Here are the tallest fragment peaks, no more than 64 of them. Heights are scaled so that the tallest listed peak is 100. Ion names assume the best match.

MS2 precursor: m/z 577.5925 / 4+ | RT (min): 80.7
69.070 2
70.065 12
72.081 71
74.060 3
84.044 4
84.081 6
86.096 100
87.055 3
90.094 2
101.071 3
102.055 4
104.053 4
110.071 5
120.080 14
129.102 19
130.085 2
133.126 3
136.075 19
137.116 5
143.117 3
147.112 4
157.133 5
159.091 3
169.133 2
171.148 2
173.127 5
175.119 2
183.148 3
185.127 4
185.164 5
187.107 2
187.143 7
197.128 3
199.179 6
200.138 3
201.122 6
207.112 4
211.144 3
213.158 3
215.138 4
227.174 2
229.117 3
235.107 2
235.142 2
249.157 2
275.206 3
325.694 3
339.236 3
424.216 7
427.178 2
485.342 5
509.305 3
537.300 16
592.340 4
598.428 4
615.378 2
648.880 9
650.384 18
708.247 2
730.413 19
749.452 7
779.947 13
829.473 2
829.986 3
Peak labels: 70.065 imm(P) | 72.081 imm(V) | 74.060 y1++ | 84.044 imm(Q-NH3) | 84.081 imm(K-NH3) | 86.096 imm(L/I) | 101.071 imm(Q) | 129.102 y1-H2O | 130.085 y1-NH3 | 136.075 imm(Y) | 147.112 y1 | 157.133 internal AI-CO | 183.148 internal LP-CO | 185.127 internal AI | 185.164 internal LV-CO | 199.179 internal IL-CO | 201.122 internal LD-CO | 211.144 internal LP | 213.158 internal LV | 227.174 internal IL | 229.117 internal LD | 275.206 y2 | 339.236 internal PLK | 424.216 b5 | 485.342 y4 | 509.305 a6 | 537.300 b6 | 592.340 y10++ | 598.428 y5 | 648.880 y11++ | 650.384 b7 | 730.413 y12++ | 749.452 b8 | 779.947 y13++ | 829.473 y14++
Candidate sequences:
- PPSAAILVVYLDRAQDLPLKK, very strong
Modified residues: none | Calculated mass: 2306.3362 Da | Mass error: +2.0 ppm | Protein match: Extended synaptotagmin-1 (ESYT1, Q9BSJ8) | Position in protein: 474-494 | Organism: Homo sapiens | Observed mass: 2306.341 Da

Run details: The sample derives from Homo sapiens. Conditions of this sample: strain: U2OS; material: cells; method: SILAC labelling, Q Exactive. Spectra were acquired by HCD fragmentation.